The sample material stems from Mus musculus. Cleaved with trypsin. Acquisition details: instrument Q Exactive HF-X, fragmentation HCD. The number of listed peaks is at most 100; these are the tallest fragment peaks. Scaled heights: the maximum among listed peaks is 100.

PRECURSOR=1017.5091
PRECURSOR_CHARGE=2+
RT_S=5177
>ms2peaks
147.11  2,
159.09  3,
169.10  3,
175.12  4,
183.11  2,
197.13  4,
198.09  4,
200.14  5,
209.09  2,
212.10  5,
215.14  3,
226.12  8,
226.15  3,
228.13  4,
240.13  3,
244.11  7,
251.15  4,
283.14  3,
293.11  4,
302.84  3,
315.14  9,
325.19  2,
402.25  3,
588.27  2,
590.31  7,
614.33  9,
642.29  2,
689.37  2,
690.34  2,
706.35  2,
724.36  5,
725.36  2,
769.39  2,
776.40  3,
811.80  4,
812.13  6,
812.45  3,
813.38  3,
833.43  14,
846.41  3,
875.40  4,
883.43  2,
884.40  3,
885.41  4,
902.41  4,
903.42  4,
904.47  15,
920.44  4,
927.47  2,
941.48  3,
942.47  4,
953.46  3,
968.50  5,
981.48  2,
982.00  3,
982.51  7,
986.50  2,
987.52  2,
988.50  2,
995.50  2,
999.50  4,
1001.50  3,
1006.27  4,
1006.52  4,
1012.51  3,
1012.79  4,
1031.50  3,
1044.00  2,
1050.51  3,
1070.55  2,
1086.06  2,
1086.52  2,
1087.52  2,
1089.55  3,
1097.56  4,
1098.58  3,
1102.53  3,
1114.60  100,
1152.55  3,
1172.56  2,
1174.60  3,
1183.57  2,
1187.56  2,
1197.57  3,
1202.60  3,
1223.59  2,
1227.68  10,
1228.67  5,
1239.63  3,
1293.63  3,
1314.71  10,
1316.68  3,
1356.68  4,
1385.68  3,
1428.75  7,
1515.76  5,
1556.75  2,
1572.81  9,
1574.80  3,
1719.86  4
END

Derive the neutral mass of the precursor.
The expression (m/z − 1.00728) × 2 evaluates to 2033.004 Da.

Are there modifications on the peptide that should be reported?
The answer is no.

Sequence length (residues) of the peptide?
21 residues long.

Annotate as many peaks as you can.
imm. W = 159.09, y1 = 175.12, int GVA = 228.13, b2 = 244.11, b3 = 315.14, y4 = 402.25, y6 = 590.31, y7 = 689.37, y8 = 776.40, y9 = 833.43, b9-H2O = 902.41, b9-H2O M+1 = 903.42, y10 = 904.47, b9 = 920.44, y12-NH3 = 1097.56, y12 = 1114.60, b12-H2O = 1183.57, y13 = 1227.68, y14 = 1314.71, y15 = 1428.75, y16 = 1515.76, y17 = 1572.81, y18 = 1719.86

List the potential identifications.
* GWAFGSNSLPIAGSVGMGVAR: probable, 90%

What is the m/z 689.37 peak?
m/z 689.37 = y7; the last 7 residues (VGMGVAR), charge 1+.

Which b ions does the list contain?
b2, b3 and b9.